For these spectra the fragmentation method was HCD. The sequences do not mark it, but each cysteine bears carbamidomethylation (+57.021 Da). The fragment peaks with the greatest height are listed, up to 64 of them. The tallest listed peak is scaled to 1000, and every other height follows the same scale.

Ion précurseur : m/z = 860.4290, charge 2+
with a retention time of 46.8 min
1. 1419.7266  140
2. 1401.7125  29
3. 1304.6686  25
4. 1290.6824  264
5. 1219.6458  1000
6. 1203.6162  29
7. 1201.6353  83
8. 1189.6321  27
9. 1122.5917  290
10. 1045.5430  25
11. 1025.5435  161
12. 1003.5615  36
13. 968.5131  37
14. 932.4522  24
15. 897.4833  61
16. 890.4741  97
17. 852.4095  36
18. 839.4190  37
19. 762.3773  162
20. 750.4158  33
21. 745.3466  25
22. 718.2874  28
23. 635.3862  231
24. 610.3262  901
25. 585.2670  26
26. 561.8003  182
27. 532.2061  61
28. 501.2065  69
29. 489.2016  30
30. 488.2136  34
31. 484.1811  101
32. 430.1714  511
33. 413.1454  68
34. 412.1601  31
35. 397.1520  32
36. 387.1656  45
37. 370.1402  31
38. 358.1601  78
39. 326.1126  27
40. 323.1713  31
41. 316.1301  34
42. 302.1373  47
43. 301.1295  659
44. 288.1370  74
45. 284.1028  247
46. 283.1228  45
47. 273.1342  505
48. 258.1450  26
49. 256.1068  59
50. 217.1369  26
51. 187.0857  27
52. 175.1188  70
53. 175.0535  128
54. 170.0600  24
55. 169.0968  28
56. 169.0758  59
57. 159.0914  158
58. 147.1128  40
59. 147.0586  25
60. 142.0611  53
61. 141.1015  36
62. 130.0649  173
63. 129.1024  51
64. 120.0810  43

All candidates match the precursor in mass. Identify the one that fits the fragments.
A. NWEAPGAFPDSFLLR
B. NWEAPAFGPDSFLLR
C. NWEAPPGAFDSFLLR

C
Looking at matched b and y ions, we get 12 for A, 12 for B and 15 for C.

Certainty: 99%
Fragment annotation:
* 1219.6458 = y11
* 610.3262 = y11++
* 301.1295 = b2
* 430.1714 = b3
* 273.1342 = a2
* 1122.5917 = y10
* 1290.6824 = y12
* 284.1028 = b2-NH3
* 635.3862 = y5
* 561.8003 = y10++
* 1025.5435 = y9
* 159.0914 = imm. W
* 1419.7266 = y13
* 484.1811 = b4-NH3
* 1201.6353 = y11-H2O
* 175.1188 = y1
* 501.2065 = b4
* 413.1454 = b3-NH3
* 897.4833 = y7
* 387.1656 = WEA internal
* 120.0810 = imm. F
* 968.5131 = y8
* 141.1015 = AP-CO internal
* 316.1301 = WE internal
* 488.2136 = PGAFD internal
* 750.4158 = y6
* 323.1713 = APPG internal
* 412.1601 = b3-H2O
* 1401.7125 = y13-H2O
* 169.0968 = AP internal
* 585.2670 = PPGAFD internal